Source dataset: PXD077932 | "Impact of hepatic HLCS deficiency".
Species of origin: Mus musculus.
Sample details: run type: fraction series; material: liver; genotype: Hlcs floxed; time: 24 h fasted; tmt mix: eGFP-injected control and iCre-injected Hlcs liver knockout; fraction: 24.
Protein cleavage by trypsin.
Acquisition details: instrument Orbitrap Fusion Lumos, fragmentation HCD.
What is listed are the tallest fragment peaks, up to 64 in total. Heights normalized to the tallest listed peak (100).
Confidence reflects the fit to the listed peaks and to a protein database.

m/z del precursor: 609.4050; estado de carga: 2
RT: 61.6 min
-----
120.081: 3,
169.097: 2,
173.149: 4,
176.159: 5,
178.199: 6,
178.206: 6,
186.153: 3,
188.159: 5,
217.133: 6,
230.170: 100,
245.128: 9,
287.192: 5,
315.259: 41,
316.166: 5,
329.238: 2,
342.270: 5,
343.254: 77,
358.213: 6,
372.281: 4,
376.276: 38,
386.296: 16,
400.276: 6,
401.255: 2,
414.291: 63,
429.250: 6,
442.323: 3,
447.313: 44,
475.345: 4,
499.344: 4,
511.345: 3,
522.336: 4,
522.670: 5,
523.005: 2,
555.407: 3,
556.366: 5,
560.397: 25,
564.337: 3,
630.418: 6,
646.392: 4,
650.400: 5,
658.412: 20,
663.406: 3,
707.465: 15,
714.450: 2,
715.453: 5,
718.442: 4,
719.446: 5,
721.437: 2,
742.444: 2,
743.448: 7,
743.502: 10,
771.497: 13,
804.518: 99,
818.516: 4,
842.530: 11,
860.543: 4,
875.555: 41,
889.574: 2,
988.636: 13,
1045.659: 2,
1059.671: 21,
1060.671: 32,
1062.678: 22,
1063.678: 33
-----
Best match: [TMT6plex]-LAPFIAK[TMT6plex]
Probability: 0.50
Not ruled out: [TMT6plex]-IAPFIAK[TMT6plex] (0.50)
I/L variants: identical fragment masses.
Peak assignments (first sequence): y1 = 376.276, y2 = 447.313, y3 = 560.397, y4 = 707.465, y5 = 804.518, y6 = 875.555, b1 = 343.254, b2 = 414.291, b3 = 511.345, b4 = 658.412, b5 = 771.497, b6 = 842.530, a1 = 315.259, a2 = 386.296, a4 = 630.418, a5 = 743.502, internal AP = 169.097, internal PF-28 = 217.133, internal PF = 245.128, internal APF = 316.166, internal PFI = 358.213, internal APFI = 429.250, Imm-F = 120.081, cleaved tag = 230.170